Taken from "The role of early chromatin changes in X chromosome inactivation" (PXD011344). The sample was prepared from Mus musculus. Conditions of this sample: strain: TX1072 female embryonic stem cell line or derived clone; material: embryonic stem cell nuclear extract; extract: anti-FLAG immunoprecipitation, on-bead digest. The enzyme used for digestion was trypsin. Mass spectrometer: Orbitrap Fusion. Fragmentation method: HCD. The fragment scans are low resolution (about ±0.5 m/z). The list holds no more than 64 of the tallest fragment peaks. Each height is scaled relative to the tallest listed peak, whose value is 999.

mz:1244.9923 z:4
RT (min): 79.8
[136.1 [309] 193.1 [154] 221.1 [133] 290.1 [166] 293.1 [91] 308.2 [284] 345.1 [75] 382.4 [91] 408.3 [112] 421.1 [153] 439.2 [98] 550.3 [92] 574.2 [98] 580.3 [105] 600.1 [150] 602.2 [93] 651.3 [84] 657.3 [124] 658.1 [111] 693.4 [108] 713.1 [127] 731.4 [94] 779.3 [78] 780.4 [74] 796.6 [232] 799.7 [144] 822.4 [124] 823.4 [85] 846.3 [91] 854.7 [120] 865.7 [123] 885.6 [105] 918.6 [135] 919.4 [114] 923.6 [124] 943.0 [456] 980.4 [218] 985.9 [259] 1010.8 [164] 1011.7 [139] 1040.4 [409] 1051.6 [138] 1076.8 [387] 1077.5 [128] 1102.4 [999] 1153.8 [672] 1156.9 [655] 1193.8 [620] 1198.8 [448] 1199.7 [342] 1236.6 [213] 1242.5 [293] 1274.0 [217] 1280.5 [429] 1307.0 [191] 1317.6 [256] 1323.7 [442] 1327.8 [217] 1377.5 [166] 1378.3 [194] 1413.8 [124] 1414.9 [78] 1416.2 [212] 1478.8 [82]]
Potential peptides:
1. GYSMYEDYENEQYGEYEGDEEEDMGKEDYDDFTKELNQYR with an M+1 precursor (0.85)
Molecular formula: C213H291N49O86S2
Explained intensity: 65%
Cleavages seen: 24 of 39
From protein: Zinc finger CCCH domain-containing protein 4 (Zc3h4, Q6ZPZ3)
Observed mass: 4975.940 Da (M+1 peak)
Peak identities: 136.1 [imm Y] | 193.1 [a2] | 221.1 [b2] | 290.1 [b3-H2O] | 308.2 [b3] | 421.1 [b4-H2O] | 439.2 [b4] | 574.2 [a5] | 580.3 [y4] | 600.1 [y9++] | 602.2 [b5] | 657.3 [y10++] | 693.4 [y5] | 713.1 [b6-H2O] | 731.4 [b6] | 796.6 [y12++] | 822.4 [y6] | 823.4 [y6 isotope] | 846.3 [b7] | 885.6 [y21+++] | 918.6 [y14++] | 943.0 [y23+++] | 985.9 [y24+++] | 1040.4 [y25+++] | 1051.6 [y8] | 1076.8 [y17++] | 1102.4 [y27+++] | 1156.9 [y28+++] | 1198.8 [y9] | 1199.7 [y9 isotope] | 1242.5 [y30+++] | 1280.5 [y31+++] | 1323.7 [y32+++] | 1327.8 [y21++] | 1413.8 [y23++] | 1416.2 [y34+++]